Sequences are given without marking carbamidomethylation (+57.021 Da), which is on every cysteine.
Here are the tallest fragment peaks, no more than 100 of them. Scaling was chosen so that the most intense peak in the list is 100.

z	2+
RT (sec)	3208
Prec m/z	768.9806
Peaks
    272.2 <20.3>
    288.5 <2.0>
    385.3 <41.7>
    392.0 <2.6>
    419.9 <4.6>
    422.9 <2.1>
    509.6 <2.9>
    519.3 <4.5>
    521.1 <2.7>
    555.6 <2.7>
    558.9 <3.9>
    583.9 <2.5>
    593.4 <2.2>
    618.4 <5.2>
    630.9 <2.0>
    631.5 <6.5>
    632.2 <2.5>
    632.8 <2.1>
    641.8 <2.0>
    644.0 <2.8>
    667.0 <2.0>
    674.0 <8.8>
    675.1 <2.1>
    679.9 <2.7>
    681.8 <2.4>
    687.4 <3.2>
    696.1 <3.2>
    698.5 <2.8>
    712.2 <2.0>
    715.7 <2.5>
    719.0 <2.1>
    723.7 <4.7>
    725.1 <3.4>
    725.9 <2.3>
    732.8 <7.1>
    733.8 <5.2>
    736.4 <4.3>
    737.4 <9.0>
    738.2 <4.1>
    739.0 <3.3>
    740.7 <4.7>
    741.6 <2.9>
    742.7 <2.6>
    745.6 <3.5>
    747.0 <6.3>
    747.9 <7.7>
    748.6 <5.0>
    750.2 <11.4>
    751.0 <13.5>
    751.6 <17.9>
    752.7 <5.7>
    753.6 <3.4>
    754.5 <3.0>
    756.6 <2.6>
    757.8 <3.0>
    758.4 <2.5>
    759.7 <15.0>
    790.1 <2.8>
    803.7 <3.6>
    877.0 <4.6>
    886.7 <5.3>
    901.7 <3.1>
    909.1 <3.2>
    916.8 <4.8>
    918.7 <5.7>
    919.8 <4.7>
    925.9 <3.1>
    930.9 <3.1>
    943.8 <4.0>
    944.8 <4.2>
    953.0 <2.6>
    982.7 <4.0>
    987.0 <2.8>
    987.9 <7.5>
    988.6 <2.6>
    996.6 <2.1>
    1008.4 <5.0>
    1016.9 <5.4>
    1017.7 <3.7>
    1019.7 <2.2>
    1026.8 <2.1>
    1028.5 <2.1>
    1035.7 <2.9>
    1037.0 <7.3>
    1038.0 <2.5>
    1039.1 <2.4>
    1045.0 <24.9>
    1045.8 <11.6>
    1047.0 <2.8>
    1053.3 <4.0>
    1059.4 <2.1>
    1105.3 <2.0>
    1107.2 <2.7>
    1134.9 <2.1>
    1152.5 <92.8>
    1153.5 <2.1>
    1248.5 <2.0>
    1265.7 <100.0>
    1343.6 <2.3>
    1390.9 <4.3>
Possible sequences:
#1 IASGLVLVTQAVIPR (40%)
Fragment matches:
- y3, 385.3
- y9, 996.6
- b10, 982.7
- b12, 1152.5
- y2 or b3, 272.2
- y12 or b13, 1265.7
- p-H2O++, 759.7
- b12 isotope, 1153.5

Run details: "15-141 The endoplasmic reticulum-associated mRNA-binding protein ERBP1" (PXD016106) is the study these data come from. Derived from Trypanosoma brucei. Conditions of this sample: material: bloodstream-form cells, affinity-purified protein complexes; extract: tandem affinity purification eluate. Proteolysis was carried out with trypsin. For these measurements the instrument was LTQ Orbitrap and fragmentation was done by CID. Fragment tolerance: 0.5 m/z.